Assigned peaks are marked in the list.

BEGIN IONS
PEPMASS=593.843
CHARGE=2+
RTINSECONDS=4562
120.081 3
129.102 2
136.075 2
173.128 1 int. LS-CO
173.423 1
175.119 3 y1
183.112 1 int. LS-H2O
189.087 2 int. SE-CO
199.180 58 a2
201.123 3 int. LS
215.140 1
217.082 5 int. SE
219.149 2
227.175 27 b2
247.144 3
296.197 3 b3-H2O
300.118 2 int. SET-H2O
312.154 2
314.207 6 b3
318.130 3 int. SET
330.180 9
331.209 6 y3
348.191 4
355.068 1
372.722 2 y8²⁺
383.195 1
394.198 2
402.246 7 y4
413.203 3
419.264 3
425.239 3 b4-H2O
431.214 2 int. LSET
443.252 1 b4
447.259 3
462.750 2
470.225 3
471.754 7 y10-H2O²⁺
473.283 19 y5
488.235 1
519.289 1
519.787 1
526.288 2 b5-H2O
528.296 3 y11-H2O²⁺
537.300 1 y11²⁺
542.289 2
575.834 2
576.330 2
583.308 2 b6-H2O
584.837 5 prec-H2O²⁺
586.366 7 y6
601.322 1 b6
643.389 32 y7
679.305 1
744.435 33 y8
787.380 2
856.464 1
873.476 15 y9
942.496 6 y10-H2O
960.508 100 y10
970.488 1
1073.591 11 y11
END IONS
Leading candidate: ILSETGIAAGVR
Confidence: 0.99
Mods: none; Elemental formula: C51H91N15O17; Monoisotopic mass: 1185.6717 Da; Intensity explained: 86%; Measured neutral mass: 1185.671 Da

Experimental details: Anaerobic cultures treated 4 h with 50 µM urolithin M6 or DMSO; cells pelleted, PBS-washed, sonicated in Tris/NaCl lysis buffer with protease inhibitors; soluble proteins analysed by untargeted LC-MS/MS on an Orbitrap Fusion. Conditions of this sample: material: cell lysate; treatment: vehicle (DMSO); time: 4 h. Cleaved with trypsin. For these measurements the instrument was Orbitrap Fusion.